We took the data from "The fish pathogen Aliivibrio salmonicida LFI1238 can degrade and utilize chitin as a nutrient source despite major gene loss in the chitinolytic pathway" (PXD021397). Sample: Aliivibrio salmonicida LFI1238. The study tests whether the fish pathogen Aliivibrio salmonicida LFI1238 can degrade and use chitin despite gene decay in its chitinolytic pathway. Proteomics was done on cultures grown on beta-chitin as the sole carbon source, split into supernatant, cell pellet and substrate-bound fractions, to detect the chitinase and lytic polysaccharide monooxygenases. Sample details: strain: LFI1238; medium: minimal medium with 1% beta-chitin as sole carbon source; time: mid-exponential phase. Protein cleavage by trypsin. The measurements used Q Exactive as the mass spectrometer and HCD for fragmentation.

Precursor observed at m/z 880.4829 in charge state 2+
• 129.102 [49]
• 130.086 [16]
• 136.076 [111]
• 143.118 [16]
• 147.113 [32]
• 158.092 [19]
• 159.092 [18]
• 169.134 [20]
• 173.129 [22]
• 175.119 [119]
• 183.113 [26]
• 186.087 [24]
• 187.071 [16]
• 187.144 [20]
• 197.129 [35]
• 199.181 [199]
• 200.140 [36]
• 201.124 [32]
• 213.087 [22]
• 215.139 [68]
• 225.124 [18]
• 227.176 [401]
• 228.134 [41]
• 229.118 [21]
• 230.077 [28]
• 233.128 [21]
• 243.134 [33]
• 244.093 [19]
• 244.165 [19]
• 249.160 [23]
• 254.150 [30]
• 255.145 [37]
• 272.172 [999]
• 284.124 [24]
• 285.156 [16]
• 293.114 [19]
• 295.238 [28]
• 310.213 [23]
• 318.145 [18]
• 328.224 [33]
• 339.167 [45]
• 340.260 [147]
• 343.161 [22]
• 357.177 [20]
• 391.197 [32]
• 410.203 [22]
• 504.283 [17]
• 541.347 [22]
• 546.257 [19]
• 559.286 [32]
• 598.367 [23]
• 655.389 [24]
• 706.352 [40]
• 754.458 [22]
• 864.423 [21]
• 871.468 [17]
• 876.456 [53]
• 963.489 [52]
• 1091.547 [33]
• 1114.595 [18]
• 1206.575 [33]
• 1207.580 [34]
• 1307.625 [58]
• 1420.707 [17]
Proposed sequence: LLLLTDQSGLFTADPR (high)
Modified residues: none | Molecular formula: C79H130N20O25 | Cleavages seen: 11 of 15 | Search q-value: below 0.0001 | Taxon: Aliivibrio salmonicida | Neutral mass: 1758.951 Da
Ion assignments: 175.119 = y1+, 272.172 = y2+, 559.286 = y5+, 706.352 = y6+, 876.456 = y8+, 963.489 = y9+, 1091.547 = y10+, 1206.575 = y11+, 1307.625 = y12+, 1420.707 = y13+, 227.176 = b2+, 340.260 = b3+, 158.092 = y1-NH3+, 255.145 = y2-NH3+, 199.181 = a2+, 187.071 = int. AD, 187.144 = int. LT-CO, 197.129 = int. LT-H2O, 213.087 = int. DP, 215.139 = int. LT, 244.093 = int. DQ, 284.124 = int. ADP, 310.213 = int. LLT-H2O, 328.224 = int. LLT, 1207.580 = y11+ isotope